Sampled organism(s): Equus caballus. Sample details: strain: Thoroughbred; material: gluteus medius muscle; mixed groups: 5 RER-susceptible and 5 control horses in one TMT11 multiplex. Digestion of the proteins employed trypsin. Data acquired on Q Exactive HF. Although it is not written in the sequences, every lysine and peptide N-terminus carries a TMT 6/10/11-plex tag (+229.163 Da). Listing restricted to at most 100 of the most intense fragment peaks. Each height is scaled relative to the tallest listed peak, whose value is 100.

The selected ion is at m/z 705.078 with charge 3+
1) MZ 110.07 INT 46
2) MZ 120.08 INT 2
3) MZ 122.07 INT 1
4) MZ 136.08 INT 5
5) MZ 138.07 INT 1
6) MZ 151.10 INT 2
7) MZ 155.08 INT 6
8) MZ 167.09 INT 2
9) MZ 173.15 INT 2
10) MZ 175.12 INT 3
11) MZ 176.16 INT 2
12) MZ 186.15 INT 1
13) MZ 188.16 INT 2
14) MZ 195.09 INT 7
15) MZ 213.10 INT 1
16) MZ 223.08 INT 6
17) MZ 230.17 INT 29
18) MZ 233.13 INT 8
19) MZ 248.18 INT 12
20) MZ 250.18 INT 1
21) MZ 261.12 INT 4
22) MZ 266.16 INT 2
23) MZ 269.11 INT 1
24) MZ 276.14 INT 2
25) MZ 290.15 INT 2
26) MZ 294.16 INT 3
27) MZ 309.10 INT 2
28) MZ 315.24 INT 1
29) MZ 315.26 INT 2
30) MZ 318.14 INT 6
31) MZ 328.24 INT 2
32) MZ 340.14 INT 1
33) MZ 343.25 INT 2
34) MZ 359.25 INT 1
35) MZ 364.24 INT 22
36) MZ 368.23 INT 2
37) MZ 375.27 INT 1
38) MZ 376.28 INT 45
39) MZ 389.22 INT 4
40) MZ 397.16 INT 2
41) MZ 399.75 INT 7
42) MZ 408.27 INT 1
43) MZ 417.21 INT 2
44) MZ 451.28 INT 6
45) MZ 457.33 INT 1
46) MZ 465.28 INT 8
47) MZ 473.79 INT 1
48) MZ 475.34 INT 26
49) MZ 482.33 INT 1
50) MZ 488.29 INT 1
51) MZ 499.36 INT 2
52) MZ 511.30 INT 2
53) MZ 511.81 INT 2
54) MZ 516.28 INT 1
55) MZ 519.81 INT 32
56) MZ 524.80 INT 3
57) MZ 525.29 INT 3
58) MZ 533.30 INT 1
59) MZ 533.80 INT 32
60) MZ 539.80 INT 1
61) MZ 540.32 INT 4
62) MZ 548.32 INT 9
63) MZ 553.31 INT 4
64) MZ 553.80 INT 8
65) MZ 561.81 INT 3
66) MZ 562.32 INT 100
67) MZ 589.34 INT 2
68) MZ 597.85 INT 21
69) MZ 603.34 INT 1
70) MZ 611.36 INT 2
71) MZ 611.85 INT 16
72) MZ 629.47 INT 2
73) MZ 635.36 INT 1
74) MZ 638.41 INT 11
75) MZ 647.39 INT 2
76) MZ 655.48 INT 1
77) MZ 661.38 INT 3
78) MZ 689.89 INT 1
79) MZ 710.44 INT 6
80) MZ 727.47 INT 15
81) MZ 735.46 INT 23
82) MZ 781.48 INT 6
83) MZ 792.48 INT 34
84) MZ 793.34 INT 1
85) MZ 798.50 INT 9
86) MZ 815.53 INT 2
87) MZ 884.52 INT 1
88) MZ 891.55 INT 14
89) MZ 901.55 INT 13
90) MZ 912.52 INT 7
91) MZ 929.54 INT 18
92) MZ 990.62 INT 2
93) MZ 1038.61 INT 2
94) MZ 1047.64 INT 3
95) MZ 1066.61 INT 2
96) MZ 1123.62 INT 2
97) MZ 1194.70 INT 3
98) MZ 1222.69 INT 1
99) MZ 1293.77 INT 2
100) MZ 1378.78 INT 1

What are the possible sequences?
IRIDAMHGVVGPYVK [0.99]

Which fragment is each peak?
m/z 110.07: Imm-H
m/z 136.08: Imm-Y
m/z 155.08: int. GP
m/z 167.09: int. HG-CO
m/z 195.09: int. HG
m/z 230.17: intact tag
m/z 233.13: int. PY-CO
m/z 250.18: b2^2
m/z 261.12: int. PY
m/z 269.11: int. MH
m/z 294.16: int. HGV
m/z 315.26: a1
m/z 318.14: int. GPY
m/z 340.14: int. AMH
m/z 343.25: b1
m/z 359.25: y1-NH3
m/z 364.24: b4^2
m/z 368.23: y4^2
m/z 376.28: y1
m/z 397.16: int. AMHG
m/z 399.75: b5^2
m/z 417.21: int. VGPY
m/z 457.33: y2-H2O
m/z 465.28: b6^2
m/z 475.34: y2
m/z 482.33: b2-NH3
m/z 499.36: b2
m/z 524.80: b7-H2O^2
m/z 525.29: b7-NH3^2
m/z 533.80: b7^2
m/z 553.31: b8-H2O^2
m/z 553.80: b8-NH3^2
m/z 562.32: b8^2
m/z 603.34: b9-NH3^2
m/z 611.85: b9^2
m/z 638.41: y3
m/z 661.38: b10^2
m/z 689.89: b11^2
m/z 710.44: b4-NH3
m/z 727.47: b4
m/z 735.46: y4
m/z 781.48: b5-NH3
m/z 792.48: y5
m/z 798.50: b5
m/z 891.55: y6
m/z 901.55: a6
m/z 912.52: b6-NH3
m/z 929.54: b6
m/z 990.62: y7
m/z 1038.61: a7
m/z 1047.64: y8
m/z 1066.61: b7
m/z 1123.62: b8
m/z 1194.70: a9
m/z 1222.69: b9
m/z 1378.78: b11

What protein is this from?
Phosphoglucomutase-1 (PGM1, F6X8Q2), residues 220 to 234.

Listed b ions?
b1, b2, b4, b5, b6, b7, b8, b9, b10 and b11.

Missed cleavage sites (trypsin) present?
1 in total, after R2.